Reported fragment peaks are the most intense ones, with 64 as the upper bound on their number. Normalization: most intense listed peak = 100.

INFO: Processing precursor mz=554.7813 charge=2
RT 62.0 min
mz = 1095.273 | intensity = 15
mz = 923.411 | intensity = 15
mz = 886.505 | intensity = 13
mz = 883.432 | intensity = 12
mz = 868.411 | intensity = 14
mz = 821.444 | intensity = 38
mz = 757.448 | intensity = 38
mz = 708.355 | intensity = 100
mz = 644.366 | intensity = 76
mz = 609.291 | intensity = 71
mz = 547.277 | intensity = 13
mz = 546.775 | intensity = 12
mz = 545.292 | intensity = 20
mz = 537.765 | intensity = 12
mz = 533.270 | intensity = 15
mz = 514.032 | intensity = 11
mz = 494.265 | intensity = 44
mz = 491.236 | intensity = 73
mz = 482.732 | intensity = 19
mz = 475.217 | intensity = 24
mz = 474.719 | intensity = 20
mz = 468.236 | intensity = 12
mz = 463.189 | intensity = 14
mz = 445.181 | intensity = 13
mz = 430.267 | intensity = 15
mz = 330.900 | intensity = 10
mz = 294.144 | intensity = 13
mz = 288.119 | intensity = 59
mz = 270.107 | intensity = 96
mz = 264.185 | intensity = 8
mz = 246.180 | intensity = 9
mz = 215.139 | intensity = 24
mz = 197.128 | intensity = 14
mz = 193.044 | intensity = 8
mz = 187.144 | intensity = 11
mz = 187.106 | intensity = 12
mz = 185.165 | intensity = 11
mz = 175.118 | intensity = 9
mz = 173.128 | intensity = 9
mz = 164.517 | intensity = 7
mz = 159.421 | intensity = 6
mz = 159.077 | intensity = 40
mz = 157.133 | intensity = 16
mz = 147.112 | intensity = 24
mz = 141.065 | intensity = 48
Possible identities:
#1 GTEIVDTM(+15.99)VK [confident]
Modified residues: oxidation on M8
Calculated mass: 1107.5482 Da
Error: -0.1 ppm
Matched intensity: 61%
Backbone bonds with an ion: 7 of 9
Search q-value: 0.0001
Organism: Bdellovibrio bacteriovorus
Residues the ladder does not order: G1-T2, T7-M8
Interpreted peaks: b2-H2O+ 141.065, y1+ 147.112, b2+ 159.077, y2+ 246.180, b3-H2O+ 270.107, b3+ 288.119, y4-CH4SO+ 430.267, int. VDTM(+15.99) 463.189, y4+ 494.265, y5-CH4SO+ 545.292, y5+ 609.291, y6-CH4SO+ 644.366, y6+ 708.355, y7-CH4SO+ 757.448, y7+ 821.444

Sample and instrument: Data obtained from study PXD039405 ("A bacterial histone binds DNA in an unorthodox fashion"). Sample details: organism: Bdellovibrio bacteriovorus; material: cells; extract: whole cell extract; method: Q Exactive, HCD, 120 min gradient. The digesting enzyme was trypsin. Fragmentation was carried out by HCD.